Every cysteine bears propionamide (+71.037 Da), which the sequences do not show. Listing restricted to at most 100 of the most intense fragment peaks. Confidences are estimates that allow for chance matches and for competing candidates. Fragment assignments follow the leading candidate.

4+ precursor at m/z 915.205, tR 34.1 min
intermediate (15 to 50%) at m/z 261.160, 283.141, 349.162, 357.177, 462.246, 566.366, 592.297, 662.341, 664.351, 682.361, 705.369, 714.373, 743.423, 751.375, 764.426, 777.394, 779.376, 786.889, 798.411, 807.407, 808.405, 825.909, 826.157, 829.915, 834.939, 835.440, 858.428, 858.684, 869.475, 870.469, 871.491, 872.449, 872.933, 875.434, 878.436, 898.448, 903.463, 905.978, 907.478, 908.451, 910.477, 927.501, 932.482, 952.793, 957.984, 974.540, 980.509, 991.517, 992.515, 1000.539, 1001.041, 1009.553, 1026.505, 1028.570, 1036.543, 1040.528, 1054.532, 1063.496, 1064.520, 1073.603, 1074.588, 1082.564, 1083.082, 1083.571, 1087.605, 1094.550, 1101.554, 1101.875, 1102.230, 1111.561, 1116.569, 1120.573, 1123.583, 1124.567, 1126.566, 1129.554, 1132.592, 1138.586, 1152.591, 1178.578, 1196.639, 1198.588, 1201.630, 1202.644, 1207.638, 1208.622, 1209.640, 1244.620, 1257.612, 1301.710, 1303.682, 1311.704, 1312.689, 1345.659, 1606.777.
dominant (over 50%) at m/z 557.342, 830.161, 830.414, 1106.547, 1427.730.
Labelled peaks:
557.342 → y(5)
1427.730 → y(12)
714.373 → y(12)++
908.451 → y(15)++
743.423 → y(6)
957.984 → y(16)++
872.933 → y(14)++
349.162 → PNH internal
1198.588 → b(10)-H2O
872.449 → b(8)-H2O
1312.689 → y(11)-H2O
1201.630 → y(10)
462.246 → IPNH internal
1606.777 → b(13)
807.407 → y(13)++
705.369 → y(12)-H2O++
1026.505 → y(17)++
798.411 → y(13)-H2O++
ID: DLIPNHLSYYIYNHVAMWPEQSDKWPVSVR (confidence 90%)
Elemental formula: C170H245N43O46S | Calculated monoisotopic mass: 3656.7875 Da | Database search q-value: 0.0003 | From protein: Leucine--tRNA ligase, cytoplasmic (Lars1, Q8BMJ2) | Position in protein: 678-707 | Protein's organism: Mus musculus | Precursor neutral mass: 3656.791 Da

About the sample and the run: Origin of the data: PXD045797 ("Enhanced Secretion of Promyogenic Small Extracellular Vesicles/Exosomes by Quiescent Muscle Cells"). In terms of species, the sample is from Mus musculus. Sample details: strain: C2C12A2 myoblast subclone; material: small extracellular vesicles (exosomes) from culture supernatant; extract: ultracentrifugation exosome pellet, SDS-PAGE in-gel trypsin digest. Proteins were proteolysed with trypsin. These are HCD spectra acquired on Orbitrap Exploris 240.